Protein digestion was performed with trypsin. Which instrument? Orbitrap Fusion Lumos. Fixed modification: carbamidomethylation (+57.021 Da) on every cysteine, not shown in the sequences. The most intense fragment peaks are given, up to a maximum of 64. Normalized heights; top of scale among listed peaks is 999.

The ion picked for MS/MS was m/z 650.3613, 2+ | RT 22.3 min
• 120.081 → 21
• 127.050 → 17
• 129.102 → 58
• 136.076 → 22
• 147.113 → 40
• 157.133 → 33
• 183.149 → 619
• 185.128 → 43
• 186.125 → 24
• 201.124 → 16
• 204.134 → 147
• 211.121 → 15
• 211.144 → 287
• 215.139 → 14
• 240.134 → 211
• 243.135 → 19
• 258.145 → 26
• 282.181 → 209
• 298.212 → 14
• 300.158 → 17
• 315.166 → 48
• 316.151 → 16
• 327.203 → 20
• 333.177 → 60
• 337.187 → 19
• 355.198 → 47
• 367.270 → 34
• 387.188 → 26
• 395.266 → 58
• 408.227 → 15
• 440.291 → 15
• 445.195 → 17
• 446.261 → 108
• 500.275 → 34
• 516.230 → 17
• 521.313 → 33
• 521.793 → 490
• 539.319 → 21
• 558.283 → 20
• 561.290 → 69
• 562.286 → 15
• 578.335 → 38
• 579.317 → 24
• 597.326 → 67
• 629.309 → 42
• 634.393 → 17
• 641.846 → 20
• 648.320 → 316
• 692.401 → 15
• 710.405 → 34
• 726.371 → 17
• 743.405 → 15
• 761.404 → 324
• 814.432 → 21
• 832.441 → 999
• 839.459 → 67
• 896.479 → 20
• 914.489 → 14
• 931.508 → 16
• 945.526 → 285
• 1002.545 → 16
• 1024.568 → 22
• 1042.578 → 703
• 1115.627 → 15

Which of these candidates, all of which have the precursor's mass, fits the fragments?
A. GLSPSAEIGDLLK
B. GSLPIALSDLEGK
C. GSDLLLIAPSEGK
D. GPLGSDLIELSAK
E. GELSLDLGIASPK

Which one? B, GSLPIALSDLEGK. Count the b and y ions that match: 6 for A, 15 for B, 4 for C, 1 for D and 4 for E.

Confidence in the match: 0.99
Matched peaks: 832.441 [y_8], 1042.578 [y_10], 183.149 [int(LP-CO)], 521.793 [y_10^2], 761.404 [y_7], 648.320 [y_6], 211.144 [int(LP)], 945.526 [y_9], 240.134 [b_3-H2O], 282.181 [int(PIA)], 204.134 [y_2], 446.261 [y_4], 561.290 [y_5], 597.326 [int(PIALSD)], 333.177 [y_3], 129.102 [y_1-H2O], 395.266 [int(LPIA)], 315.166 [y_3-H2O], 355.198 [b_4], 147.113 [y_1], 578.335 [y_11^2], 521.313 [b_6-H2O], 258.145 [b_3], 387.188 [int(ALSD)], 186.125 [y_2-H2O], 1024.568 [y_10-H2O], 539.319 [b_6], 814.432 [y_8-H2O], 641.846 [precursor-NH3^2], 327.203 [a_4], 243.135 [int(LE)], 337.187 [b_4-H2O], 300.158 [int(LEG)], 445.195 [int(SDLE)], 127.050 [b_2-H2O], 634.393 [b_7-H2O], 316.151 [y_3-NH3], 201.124 [int(SL)], 215.139 [int(LE-CO)]
Probably mixed in: AILADLGIAESVK [z=2] - 185.128 [b_2], 298.212 [b_3], 931.508 [y_9], 1002.545 [y_10], 1115.627 [y_11]